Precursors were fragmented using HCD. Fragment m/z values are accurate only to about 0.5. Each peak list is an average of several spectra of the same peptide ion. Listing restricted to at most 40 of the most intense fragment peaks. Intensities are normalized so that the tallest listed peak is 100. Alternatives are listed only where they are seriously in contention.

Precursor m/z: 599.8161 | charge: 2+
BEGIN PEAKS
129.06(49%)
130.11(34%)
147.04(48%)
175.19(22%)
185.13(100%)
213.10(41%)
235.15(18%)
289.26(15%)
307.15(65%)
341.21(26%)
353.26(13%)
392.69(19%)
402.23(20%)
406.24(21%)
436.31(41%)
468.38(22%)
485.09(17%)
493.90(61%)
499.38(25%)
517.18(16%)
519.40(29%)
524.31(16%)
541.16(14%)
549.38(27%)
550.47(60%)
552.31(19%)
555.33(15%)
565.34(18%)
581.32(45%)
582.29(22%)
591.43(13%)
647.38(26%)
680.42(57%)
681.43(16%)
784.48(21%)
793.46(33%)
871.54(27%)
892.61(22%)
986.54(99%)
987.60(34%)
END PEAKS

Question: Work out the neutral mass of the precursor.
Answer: The calculation (m/z − 1.00728) × 2 returns 1197.618 Da.

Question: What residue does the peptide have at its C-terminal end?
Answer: The residue is lysine (K).

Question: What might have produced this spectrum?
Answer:
#1 VIDSHQLVC(+57.02)K - 0.99

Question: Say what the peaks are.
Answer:
147.04: y1
185.13: a2
213.10: b2
289.26: y2-H2O
307.15: y2
392.69: y6(2+)
406.24: y3
436.31: y7(2+)
493.90: y8(2+)
519.40: y4
524.31: a5
550.47: y9(2+)
552.31: b5
647.38: y5
680.42: b6
681.43: b6 isotope
784.48: y6
793.46: b7
871.54: y7
892.61: b8
986.54: y8
987.60: y8 isotope

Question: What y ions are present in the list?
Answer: y1, y2, y3, y4, y5, y6, y7, y8 and y9.